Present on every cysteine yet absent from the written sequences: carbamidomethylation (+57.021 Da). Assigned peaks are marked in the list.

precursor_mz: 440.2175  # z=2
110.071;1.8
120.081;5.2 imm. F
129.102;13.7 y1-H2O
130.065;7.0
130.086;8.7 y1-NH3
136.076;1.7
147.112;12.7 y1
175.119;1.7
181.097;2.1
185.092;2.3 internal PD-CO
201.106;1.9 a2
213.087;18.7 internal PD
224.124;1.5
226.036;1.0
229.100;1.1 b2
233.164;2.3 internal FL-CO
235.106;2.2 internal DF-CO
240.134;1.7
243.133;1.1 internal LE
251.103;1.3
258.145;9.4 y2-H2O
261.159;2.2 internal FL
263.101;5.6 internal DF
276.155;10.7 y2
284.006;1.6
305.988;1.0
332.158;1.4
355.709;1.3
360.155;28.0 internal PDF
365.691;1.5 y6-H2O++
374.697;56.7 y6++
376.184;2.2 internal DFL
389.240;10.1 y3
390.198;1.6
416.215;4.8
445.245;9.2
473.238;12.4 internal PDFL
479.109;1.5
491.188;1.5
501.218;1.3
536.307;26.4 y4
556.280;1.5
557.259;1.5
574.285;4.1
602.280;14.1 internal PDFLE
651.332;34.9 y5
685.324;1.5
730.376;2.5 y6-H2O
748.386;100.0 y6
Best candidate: MPDFLEK [firm, 99%]
Mods: none
Molecular formula: C40H62N8O12S
Calculated monoisotopic mass: 878.4208 Da
Bonds covered: 6 of 6
Taxon: Homo sapiens
Order not fixed by the main ion series: none

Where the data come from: Organism of origin: Homo sapiens. Ions fragmented via HCD.